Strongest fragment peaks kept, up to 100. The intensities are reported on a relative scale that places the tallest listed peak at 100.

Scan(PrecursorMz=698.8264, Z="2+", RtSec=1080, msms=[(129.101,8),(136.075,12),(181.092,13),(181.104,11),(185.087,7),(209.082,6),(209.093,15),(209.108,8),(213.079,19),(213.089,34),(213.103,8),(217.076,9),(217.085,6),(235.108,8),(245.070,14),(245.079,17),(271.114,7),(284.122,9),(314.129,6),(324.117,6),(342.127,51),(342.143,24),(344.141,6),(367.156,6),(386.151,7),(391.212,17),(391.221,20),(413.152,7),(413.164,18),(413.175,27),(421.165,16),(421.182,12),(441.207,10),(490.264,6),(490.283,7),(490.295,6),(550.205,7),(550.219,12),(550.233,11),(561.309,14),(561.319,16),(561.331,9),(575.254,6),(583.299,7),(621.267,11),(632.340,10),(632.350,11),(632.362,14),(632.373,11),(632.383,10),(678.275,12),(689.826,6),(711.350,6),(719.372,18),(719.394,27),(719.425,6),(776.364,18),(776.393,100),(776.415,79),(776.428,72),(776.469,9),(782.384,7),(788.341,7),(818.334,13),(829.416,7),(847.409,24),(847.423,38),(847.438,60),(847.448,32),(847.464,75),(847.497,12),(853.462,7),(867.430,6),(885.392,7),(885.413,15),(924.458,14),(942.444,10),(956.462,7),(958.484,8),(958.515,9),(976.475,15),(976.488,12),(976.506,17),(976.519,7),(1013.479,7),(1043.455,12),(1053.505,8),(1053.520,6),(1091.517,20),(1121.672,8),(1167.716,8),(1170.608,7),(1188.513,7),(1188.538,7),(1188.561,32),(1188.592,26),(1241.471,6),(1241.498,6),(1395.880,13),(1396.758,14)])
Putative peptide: [-17.0265]-QPPDEAGSAAVCLR
Confidence: 99%
Calculated mass: 1395.6453 Da
Error: -5.0 ppm
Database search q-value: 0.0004
Protein's organism: Homo sapiens
Measured neutral mass: 1395.638 Da
Order not fixed by the main ion series: Q1-P2, C12-R14
Fragment annotation: 391.212 [y(3)+], 490.283 [y(4)+], 561.319 [y(5)+], 632.350 [y(6)+], 719.394 [y(7)+], 776.415 [y(8)+], 847.448 [y(9)+], 976.488 [y(10)+], 1091.517 [y(11)+], 1188.561 [y(12)+], 209.093 [b(2)+], 421.165 [b(4)+], 550.219 [b(5)+], 678.275 [b(7)+], 958.484 [y(10)-H2O+], 818.334 [b(9)-H2O+], 689.826 [prec-H2O++]

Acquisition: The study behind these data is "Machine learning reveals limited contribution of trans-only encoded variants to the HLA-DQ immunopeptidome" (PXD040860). The sample is from Homo sapiens. These are peptides measured without any protease digest. Instrument = TripleTOF 5600.